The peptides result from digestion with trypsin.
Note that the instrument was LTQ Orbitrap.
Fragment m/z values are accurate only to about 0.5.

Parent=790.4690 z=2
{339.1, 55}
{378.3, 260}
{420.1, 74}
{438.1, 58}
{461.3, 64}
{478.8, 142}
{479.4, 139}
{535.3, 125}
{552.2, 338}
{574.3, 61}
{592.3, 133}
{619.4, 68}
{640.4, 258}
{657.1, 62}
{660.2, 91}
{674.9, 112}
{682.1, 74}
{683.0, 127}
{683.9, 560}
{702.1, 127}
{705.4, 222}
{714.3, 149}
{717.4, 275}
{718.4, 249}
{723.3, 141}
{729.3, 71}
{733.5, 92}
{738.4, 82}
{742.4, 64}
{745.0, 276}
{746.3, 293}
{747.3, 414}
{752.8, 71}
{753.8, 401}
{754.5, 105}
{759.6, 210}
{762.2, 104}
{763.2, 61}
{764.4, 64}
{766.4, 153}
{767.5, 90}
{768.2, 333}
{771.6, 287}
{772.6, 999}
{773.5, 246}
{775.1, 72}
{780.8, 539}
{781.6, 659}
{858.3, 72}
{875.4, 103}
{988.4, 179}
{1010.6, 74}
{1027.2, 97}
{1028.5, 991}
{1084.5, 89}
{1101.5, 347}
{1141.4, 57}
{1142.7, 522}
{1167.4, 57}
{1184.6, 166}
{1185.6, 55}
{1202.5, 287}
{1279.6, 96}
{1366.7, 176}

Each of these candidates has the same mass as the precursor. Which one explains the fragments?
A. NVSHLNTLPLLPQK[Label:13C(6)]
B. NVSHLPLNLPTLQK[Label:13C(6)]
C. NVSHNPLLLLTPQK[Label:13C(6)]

NVSHNPLLLLTPQK[Label:13C(6)] (C). Matched b and y ions stand at 11 for A, 12 for B and 19 for C.

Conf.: 0.99
Peak labels:
| m/z | ion |
|---|---|
| 378.3 | y3 |
| 420.1 | b4-18 |
| 438.1 | b4 |
| 461.3 | y4-18 |
| 535.3 | b5-17 |
| 552.2 | b5 |
| 574.3 | y5-18 |
| 592.3 | y5 |
| 640.4 | y11^2 |
| 683.9 | y12^2 |
| 705.4 | y6 |
| 714.3 | b13^2 |
| 733.5 | y13^2 |
| 762.2 | b7 |
| 763.2 | b7+i |
| 781.6 | p-18^2 |
| 858.3 | b8-17 |
| 875.4 | b8 |
| 988.4 | b9 |
| 1010.6 | y9-18 |
| 1028.5 | y9 |
| 1084.5 | b10-17 |
| 1101.5 | b10 |
| 1142.7 | y10 |
| 1184.6 | b11-18 |
| 1202.5 | b11 |
| 1279.6 | y11 |
| 1366.7 | y12 |